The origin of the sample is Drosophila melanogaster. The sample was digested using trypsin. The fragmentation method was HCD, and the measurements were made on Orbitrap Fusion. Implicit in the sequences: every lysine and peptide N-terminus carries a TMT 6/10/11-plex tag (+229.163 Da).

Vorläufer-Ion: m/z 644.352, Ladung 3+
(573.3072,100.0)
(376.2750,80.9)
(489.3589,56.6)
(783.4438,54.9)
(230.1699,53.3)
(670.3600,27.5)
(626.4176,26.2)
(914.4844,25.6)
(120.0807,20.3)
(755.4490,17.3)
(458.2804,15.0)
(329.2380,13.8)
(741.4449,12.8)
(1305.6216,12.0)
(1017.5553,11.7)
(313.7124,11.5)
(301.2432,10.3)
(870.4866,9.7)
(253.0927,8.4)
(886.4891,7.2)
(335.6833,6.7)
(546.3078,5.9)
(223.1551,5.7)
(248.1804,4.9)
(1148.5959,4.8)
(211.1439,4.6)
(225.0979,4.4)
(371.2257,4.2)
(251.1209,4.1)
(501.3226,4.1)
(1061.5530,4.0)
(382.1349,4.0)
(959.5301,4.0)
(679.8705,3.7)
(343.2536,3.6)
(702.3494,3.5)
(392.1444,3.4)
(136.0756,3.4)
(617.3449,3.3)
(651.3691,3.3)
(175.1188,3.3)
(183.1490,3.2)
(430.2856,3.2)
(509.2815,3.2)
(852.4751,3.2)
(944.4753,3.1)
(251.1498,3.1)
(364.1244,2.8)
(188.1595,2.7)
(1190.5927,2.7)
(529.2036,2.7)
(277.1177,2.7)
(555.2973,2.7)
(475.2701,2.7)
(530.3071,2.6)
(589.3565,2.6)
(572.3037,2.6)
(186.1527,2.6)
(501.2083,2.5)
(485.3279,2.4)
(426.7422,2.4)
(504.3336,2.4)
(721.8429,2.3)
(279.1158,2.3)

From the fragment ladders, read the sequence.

The precursor at m/z 644.352, charge 3+, has a neutral mass of 1930.034 Da.

We read the y series from the C-terminus, starting from water plus a proton (19.018):
y1 376.2750: +357.2572 = K(+229.16)
y2 489.3589: +113.0839 = L/I
y3 626.4176: +137.0587 = H
y4 741.4449: +115.0273 = D
y5 870.4866: +129.0417 = E
y6 1017.5553: +147.0687 = F
y7 1148.5959: +131.0406 = M
What is left from the last y ion to MH+: 782.45 = residues left unassigned

b ions read from the N-terminal end; the starting point is a proton (1.007):
b1 329.2380: +328.2307 = V with the terminal +229.16
b2 458.2804: +129.0424 = E
b3 573.3072: +115.0268 = D
b4 670.3600: +97.0528 = P
b5 783.4438: +113.0838 = L/I
b6 914.4844: +131.0406 = M
b7 1061.5530: +147.0686 = F
b8 1190.5927: +129.0397 = E
b9 1305.6216: +115.0289 = D
Remaining mass between the last b ion and MH+ - H2O: 607.41 = residues left unassigned

For the matched peptide, VEDPLMFEDHIK, the calculated mass is 1930.028 Da. These steps cannot tell L from I.

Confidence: 99%
Labelled peaks: 376.2750 is y1, 489.3589 is y2, 626.4176 is y3, 313.7124 is y3++, 741.4449 is y4, 371.2257 is y4++, 870.4866 is y5, 1017.5553 is y6, 509.2815 is y6++, 1148.5959 is y7, 679.8705 is y9++, 329.2380 is b1, 458.2804 is b2, 573.3072 is b3, 670.3600 is b4, 783.4438 is b5, 914.4844 is b6, 1061.5530 is b7, 1190.5927 is b8, 1305.6216 is b9, 721.8429 is b10++, 852.4751 is y5-H2O, 426.7422 is y5-H2O++, 555.2973 is b3-H2O, 301.2432 is a1, 430.2856 is a2, 755.4490 is a5, 886.4891 is a6, 183.1490 is int. PL-CO, 211.1439 is int. PL, 223.1551 is int. HI-CO, 225.0979 is int. DH-CO, 251.1209 is int. MF-CO, 251.1498 is int. HI, 253.0927 is int. DH, 277.1177 is int. FE, 279.1158 is int. MF, 364.1244 is int. EDH-H2O, 382.1349 is int. EDH, 392.1444 is int. FED, 529.2036 is int. FEDH, 120.0807 is imm(F), 230.1699 is cleaved tag